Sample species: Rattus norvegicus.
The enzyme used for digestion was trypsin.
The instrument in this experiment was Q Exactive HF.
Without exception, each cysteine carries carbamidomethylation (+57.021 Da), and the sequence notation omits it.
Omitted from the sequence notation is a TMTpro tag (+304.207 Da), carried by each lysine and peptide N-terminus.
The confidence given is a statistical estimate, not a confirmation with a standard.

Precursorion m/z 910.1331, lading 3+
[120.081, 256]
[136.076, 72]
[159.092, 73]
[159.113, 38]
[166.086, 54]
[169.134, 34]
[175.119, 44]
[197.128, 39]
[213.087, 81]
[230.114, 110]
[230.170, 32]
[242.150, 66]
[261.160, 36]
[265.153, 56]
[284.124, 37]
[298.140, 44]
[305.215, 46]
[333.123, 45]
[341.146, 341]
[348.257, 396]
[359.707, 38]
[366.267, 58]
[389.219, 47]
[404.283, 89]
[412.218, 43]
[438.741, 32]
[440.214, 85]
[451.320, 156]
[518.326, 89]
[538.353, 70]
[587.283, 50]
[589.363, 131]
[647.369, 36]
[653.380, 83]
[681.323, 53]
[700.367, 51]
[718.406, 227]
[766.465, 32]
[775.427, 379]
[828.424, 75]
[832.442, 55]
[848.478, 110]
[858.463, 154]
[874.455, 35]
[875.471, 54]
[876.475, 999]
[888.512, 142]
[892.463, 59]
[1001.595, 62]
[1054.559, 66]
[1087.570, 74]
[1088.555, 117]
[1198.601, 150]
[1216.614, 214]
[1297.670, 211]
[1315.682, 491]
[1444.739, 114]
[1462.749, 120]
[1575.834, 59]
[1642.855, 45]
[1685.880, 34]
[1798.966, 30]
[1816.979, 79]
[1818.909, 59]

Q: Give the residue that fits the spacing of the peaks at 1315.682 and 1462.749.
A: Between the peaks lies a gap of 147.067, matching phenylalanine (F), for which the residue mass is 147.068.

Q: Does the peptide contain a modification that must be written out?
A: No, nothing to report.

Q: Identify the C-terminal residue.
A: F (phenylalanine).

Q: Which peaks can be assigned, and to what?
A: 120.081 = immonium F, 166.086 = y1, 213.087 = internal PD, 242.150 = internal LQ, 261.160 = internal FL, 265.153 = y2, 305.215 = whole tag, 333.123 = internal CTA, 341.146 = internal PDQ, 389.219 = internal FLQ, 404.283 = b1, 440.214 = internal PDQV, 518.326 = b2, 587.283 = internal PDQVF, 589.363 = b3, 700.367 = internal PDQVFL, 718.406 = b4, 775.427 = b5, 848.478 = a6, 858.463 = b6-H2O, 876.475 = b6, 1088.555 = b8, 1198.601 = b9-H2O, 1216.614 = b9, 1297.670 = b10-H2O, 1315.682 = b10, 1444.739 = b11-H2O, 1462.749 = b11, 1575.834 = b12, 1685.880 = b13-H2O, 1798.966 = b14-H2O, 1816.979 = b14

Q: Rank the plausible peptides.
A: VNAEGTPDQVFLQLCTAIDSVF, 99%

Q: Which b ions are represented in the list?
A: b1, b2, b3, b4, b5, b6, b8, b9, b10, b11, b12 and b14.

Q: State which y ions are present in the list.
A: y1 and y2.

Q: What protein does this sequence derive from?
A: Adenylate kinase 5 (Ak5, A0A8I6GL77), residues 597 to 618.